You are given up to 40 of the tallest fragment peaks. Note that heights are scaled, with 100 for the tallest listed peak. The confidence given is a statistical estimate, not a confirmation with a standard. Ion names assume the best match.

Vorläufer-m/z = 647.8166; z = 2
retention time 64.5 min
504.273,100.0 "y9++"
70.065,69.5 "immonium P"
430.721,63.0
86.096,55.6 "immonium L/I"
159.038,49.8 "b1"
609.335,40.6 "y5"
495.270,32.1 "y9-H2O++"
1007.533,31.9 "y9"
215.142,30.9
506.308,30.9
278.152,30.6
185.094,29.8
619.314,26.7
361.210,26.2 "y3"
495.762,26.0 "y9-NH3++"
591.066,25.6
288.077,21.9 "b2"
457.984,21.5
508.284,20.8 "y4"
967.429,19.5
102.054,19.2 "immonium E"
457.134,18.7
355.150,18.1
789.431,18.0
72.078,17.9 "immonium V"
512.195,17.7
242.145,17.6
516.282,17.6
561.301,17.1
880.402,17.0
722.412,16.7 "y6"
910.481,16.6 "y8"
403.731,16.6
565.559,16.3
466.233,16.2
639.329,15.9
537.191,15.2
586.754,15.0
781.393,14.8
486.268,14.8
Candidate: [Carbamyl]-DEPSTLTFSVR, probability 90%
Mods: carbamylation on the N-terminus; Formula: C55H87N15O21; Theoretical neutral mass: 1293.6201 Da; Bonds covered: 7 of 10; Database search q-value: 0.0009; Neutral mass: 1293.619 Da; Residues whose order the peaks leave open: S4-T5, S9-R11

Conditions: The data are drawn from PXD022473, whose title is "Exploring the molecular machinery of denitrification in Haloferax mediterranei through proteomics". Sample organism: Haloferax mediterranei ATCC 33500. Sample conditions: strain: R-4 (ATCC 33500); material: membrane fraction (detergent micelles); genotype: wild type; treatment: anaerobic with 50 mM nitrate (denitrifying); time: 6 days anaerobic incubation; medium: 20% salt water with 0.5% yeast extract; extract: Triton X-100 solubilised membrane proteins; method: reversed-phase peptide LC, positive ESI QTOF, Auto MS/MS. enzyme=trypsin. Fragmentation by CID.